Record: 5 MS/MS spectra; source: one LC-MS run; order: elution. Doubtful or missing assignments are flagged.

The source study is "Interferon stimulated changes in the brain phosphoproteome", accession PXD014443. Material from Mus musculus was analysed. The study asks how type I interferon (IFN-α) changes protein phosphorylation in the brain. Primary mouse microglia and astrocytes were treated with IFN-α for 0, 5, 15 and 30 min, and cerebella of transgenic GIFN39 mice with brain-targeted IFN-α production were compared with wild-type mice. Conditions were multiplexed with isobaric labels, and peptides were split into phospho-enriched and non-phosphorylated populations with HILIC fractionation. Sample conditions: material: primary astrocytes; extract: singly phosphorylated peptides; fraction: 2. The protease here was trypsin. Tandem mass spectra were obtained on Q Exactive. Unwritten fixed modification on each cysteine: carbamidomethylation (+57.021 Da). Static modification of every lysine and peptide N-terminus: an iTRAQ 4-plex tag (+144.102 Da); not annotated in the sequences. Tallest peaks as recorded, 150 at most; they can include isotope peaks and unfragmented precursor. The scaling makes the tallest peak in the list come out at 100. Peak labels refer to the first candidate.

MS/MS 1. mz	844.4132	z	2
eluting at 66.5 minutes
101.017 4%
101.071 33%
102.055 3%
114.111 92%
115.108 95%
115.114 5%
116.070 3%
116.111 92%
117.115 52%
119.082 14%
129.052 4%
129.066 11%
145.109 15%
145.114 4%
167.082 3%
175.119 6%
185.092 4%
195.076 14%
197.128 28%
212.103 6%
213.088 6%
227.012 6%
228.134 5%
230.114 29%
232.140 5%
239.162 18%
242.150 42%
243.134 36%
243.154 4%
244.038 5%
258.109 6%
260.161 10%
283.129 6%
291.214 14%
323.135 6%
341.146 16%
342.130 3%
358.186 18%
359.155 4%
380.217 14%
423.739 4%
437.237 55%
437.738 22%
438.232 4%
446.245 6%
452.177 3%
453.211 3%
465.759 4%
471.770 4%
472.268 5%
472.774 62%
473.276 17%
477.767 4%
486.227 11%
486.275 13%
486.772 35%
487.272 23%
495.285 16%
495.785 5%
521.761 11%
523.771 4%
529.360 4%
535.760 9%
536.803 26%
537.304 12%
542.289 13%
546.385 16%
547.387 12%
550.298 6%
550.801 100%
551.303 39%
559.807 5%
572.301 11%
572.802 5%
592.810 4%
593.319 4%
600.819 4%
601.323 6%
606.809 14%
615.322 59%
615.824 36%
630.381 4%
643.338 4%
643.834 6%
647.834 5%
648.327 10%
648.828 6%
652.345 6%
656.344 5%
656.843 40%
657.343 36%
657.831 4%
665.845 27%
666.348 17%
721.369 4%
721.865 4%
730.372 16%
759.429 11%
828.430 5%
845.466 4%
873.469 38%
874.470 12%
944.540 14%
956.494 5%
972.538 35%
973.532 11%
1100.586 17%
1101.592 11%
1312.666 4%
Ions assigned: nothing assigned
Best match: not identified

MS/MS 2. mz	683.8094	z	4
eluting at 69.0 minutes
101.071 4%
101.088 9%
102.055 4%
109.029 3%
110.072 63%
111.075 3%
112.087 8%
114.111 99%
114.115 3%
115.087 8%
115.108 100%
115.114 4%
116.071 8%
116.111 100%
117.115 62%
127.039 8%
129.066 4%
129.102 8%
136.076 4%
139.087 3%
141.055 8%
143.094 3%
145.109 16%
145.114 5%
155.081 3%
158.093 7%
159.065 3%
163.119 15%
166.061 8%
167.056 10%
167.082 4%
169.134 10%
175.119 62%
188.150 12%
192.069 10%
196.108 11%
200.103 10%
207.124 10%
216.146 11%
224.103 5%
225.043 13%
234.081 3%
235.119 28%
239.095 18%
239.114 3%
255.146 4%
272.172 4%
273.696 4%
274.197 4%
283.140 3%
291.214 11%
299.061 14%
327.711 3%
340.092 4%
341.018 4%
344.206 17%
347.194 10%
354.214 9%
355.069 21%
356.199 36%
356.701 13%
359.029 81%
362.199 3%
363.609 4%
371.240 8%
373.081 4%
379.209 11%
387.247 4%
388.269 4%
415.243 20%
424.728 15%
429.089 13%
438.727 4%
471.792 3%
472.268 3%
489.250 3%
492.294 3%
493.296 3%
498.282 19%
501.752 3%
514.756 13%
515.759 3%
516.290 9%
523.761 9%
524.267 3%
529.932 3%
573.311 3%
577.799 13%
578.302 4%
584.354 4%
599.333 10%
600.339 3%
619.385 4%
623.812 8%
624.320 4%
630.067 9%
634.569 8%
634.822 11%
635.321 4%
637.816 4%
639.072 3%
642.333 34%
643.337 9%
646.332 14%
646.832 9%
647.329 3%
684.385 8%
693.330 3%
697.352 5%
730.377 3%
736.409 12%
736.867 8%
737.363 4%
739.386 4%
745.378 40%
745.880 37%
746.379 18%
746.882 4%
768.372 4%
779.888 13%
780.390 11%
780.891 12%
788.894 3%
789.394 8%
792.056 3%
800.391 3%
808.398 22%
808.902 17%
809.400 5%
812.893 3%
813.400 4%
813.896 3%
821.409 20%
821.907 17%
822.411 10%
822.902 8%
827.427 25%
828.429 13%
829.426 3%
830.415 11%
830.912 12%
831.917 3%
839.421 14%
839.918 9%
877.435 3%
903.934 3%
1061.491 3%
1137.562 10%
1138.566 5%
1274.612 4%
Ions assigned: nothing assigned
Best match: unidentified

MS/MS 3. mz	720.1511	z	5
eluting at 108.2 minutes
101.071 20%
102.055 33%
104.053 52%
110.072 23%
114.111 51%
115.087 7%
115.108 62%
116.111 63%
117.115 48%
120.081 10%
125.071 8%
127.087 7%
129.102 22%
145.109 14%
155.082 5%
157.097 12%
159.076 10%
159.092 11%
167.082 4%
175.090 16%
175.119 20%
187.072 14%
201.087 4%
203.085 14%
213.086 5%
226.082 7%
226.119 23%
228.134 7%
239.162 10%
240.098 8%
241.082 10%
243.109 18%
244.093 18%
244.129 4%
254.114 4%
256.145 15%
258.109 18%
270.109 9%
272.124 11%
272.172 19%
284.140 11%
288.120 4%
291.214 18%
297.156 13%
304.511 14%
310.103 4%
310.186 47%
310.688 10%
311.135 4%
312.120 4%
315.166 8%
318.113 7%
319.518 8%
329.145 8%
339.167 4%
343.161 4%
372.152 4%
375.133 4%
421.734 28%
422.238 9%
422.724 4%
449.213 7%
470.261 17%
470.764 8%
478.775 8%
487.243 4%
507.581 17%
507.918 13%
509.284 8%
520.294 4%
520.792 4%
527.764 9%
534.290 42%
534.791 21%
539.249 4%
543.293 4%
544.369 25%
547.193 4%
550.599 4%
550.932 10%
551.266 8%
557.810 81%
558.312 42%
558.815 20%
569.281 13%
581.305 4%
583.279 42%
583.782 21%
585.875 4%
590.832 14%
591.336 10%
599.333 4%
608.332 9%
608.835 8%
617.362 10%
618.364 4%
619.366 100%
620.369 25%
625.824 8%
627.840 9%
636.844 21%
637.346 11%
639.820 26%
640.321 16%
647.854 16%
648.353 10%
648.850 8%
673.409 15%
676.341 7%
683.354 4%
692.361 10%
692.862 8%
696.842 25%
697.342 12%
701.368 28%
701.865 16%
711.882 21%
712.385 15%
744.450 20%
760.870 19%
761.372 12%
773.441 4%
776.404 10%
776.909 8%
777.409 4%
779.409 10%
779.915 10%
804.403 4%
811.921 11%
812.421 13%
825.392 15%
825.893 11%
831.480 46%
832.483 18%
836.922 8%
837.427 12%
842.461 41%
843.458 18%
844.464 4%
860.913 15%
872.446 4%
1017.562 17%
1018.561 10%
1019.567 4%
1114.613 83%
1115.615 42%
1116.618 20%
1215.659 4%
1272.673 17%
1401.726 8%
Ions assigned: nothing assigned
Best match: no confident match

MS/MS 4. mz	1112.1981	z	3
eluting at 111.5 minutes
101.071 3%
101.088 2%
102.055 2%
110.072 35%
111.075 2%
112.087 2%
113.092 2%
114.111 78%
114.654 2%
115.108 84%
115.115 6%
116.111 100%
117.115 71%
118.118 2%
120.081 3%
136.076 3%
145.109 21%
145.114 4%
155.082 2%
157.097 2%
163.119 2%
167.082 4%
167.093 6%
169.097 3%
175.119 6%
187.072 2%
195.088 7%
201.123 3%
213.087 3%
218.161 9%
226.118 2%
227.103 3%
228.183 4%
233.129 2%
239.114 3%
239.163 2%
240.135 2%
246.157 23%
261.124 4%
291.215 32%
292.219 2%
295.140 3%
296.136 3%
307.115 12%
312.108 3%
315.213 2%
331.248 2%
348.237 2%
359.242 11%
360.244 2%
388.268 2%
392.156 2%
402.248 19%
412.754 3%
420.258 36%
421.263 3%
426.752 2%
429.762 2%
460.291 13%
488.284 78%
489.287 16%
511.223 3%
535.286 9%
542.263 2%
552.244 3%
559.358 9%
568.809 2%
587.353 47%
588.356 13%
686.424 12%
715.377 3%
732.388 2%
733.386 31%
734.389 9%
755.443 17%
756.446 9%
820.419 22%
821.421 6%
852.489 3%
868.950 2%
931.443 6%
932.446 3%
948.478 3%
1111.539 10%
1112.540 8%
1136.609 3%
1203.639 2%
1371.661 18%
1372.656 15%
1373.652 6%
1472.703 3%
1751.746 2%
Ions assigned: nothing assigned
Best match: not identified

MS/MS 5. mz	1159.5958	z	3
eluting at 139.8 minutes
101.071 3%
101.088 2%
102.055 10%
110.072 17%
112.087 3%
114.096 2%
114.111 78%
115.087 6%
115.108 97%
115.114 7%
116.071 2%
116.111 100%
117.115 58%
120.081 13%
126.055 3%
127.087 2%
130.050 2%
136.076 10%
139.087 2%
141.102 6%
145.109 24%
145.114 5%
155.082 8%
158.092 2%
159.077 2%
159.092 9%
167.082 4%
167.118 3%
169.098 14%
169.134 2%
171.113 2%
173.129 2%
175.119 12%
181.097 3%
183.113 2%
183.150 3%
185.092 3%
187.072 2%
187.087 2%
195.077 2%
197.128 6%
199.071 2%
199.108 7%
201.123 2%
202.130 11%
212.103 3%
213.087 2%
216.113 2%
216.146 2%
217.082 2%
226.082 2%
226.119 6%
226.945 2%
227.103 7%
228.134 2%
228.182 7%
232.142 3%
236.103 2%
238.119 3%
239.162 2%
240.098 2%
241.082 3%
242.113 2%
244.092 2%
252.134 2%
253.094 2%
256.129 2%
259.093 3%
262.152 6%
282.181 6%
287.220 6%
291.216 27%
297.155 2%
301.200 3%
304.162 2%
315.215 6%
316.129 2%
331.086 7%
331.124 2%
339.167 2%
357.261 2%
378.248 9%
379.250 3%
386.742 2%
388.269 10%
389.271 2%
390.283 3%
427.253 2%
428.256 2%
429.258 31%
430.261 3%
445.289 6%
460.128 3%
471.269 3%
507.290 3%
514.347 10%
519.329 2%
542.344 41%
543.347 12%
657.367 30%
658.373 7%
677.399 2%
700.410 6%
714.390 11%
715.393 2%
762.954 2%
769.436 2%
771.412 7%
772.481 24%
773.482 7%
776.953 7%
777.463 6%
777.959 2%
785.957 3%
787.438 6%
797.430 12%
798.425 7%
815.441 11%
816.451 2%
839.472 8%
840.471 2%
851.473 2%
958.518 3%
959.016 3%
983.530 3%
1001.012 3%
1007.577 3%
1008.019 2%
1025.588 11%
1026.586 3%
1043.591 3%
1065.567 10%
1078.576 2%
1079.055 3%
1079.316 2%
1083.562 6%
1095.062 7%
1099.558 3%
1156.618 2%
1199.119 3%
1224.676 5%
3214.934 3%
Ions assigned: nothing assigned
Best match: unknown